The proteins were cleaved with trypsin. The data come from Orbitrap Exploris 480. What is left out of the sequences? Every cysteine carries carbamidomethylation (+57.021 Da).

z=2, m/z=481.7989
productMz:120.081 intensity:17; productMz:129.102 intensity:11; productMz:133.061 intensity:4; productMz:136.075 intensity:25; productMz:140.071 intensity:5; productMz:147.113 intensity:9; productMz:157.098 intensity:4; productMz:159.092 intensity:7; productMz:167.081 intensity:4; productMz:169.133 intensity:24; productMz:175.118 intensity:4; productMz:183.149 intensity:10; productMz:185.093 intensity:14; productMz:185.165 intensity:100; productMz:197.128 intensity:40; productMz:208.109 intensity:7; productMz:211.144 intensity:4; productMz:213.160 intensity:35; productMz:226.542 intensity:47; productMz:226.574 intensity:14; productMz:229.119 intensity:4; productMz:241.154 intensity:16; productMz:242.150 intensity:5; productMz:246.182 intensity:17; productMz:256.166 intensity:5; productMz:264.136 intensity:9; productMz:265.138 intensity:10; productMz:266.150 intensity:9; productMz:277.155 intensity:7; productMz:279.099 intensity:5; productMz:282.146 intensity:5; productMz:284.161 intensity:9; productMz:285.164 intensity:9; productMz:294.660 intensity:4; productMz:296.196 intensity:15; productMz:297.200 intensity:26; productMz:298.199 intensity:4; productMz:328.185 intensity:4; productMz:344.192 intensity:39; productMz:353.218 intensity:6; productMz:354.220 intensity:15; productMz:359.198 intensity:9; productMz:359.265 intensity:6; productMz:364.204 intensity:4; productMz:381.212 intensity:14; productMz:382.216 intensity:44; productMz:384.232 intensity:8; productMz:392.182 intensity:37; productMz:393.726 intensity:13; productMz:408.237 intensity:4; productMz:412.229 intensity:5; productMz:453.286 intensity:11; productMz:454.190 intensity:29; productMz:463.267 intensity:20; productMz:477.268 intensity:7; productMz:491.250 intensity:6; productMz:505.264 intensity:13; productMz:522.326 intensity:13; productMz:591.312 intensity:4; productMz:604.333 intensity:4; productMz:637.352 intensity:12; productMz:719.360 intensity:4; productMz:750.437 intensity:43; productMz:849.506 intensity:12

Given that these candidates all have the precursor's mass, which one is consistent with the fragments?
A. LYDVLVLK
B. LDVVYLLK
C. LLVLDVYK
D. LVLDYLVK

Option D, LVLDYLVK. For the b and y ions, the match counts are 7 for A, 4 for B, 3 for C and 9 for D.

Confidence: almost certain
Fragment annotation: 129.10 -> y1-H2O, 136.08 -> immonium Y, 147.11 -> y1, 185.17 -> a2, 213.16 -> b2, 246.18 -> y2, 328.19 -> VLD internal, 359.27 -> y3, 392.18 -> LDY internal, 491.25 -> VLDY internal, 505.26 -> LDYL internal, 522.33 -> y4, 604.33 -> b5, 637.35 -> y5, 750.44 -> y6, 849.51 -> y7